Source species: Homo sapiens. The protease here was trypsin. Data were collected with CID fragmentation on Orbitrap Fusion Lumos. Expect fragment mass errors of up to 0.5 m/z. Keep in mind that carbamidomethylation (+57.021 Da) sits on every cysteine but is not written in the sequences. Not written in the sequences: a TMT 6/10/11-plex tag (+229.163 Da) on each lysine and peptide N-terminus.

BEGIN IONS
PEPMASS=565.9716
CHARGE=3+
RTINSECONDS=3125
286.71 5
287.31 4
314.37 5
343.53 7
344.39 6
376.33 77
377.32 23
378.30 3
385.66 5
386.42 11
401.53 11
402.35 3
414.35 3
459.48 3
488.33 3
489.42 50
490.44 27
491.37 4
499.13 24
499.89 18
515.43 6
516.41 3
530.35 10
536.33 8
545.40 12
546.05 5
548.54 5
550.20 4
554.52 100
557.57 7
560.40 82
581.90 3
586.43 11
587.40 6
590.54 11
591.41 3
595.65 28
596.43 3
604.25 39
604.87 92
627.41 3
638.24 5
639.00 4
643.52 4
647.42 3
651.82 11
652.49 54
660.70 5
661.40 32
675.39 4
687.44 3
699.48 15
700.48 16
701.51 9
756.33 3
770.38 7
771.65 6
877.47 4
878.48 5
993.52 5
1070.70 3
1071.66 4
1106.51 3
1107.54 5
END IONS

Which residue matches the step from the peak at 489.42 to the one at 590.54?
A residue mass of 101.05, that of threonine (T), matches the observed gap of 101.12.

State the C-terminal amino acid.
K, that is, lysine.

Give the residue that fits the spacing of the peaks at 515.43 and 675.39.
The distance between the peaks is 159.96, which fits the residue mass of cysteine (C) with carbamidomethylation, 160.03.

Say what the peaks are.
376.33: y1, 489.42: y2, 590.54: y3, 414.35: b2, 515.43: b3, 675.39: b4, 877.47: b6, 1106.51: b8, 604.25: b9++, 687.44: y4-NH3, 401.53: y5-H2O++, 595.65: b9-H2O++, 651.82: b10-H2O++, 386.42: a2, 560.40: p-H2O+++, 377.32: y1 M+1

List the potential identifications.
IATCSDDNTLK (prob. 0.99)